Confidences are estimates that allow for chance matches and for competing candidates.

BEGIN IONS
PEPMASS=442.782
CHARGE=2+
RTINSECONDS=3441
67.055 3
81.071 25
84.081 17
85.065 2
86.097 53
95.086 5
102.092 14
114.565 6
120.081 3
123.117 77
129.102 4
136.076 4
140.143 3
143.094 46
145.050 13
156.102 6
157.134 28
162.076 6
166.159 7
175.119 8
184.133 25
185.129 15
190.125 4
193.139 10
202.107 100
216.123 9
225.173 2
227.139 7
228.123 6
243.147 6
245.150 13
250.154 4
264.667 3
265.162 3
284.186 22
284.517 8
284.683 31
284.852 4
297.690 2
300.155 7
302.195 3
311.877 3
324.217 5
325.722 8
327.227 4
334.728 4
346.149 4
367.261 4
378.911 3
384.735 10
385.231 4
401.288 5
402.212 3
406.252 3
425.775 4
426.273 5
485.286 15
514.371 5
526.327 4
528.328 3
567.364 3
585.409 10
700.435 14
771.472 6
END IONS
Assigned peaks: 175.119 y1, 401.288 y3, 514.371 y4, 585.409 y5, 700.435 y6, 771.472 y7, 185.129 b2, 300.155 b3, 157.134 a2, 86.097 immonium L/I
Best hit: LADALLIR (confidence 99%)
Formula: C40H73N11O11; Monoisotopic mass: 883.5491 Da; Intensity explained: 20%; Cleavages seen: 6 of 7; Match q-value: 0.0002; Stretches of unproven order: none

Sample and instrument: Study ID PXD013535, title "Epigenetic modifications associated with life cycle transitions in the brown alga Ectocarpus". Organism: Ectocarpus siliculosus. Experimental condition: strain: Ec32; material: histones from isolated nuclei; extract: acid-extracted histones, SDS-PAGE gel band, protease digest. Digestion protease: trypsin. The instrument was Q Exactive HF-X, and the fragmentation method was HCD.